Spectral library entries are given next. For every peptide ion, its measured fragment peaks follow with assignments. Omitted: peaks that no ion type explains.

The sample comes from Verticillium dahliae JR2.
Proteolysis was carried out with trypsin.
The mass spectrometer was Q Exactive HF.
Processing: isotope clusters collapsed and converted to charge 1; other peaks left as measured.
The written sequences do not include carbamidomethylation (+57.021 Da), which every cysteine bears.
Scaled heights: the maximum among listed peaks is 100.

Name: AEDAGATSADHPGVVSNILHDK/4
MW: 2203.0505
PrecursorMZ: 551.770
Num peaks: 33
155.082 44 internal-PG
159.077 54 internal-SA
173.092 100 a2
187.072 37 internal-DA
201.087 64 b2
227.066 7 internal-ED-H2O
244.093 52 internal-DAG
245.076 8 internal-ED
251.151 7 internal-LH
253.093 21 internal-DH
254.148 6 internal-PGV
262.140 17 y2
298.105 6 b3-H2O
315.130 7 internal-DAGA
316.115 48 b3
324.130 6 internal-ADH
399.200 40 y3
411.163 8 internal-SADH
512.285 25 y4
625.369 5 y5
658.363 5 y12^2+
751.390 11 y14^2+
786.389 6 y15-NH3^2+
794.913 22 y15^2+
826.444 28 y7
836.914 13 y16-NH3^2+
880.953 6 y17^2+
900.960 5 y18-NH3^2+
925.510 13 y8
1081.610 6 y10
1178.652 94 y11
1689.860 71 y16
1817.898 36 y18
Certainty: confident

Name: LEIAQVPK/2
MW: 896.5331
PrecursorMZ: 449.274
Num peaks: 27
70.066 3 imm P
72.081 5 imm V
84.081 6 imm K-NH3
86.097 100 imm L/I
101.072 9 imm Q
102.055 11 imm E
129.102 9 y1-H2O
130.086 2 y1-NH3
147.113 10 y1
157.134 1 internal-IA-CO
185.128 2 internal-IA
197.127 5 internal-VP
200.102 6 internal-AQ
215.139 75 a2
226.154 6 y2-H2O
228.134 2 internal-QV
243.134 43 b2
244.165 48 y2
299.171 2 internal-AQV
313.187 31 internal-IAQ
343.232 7 y3
356.217 1 b3
412.252 6 internal-IAQV
454.265 2 y4-NH3
542.330 17 y5
655.413 34 y6
784.452 7 y7
Certainty: confident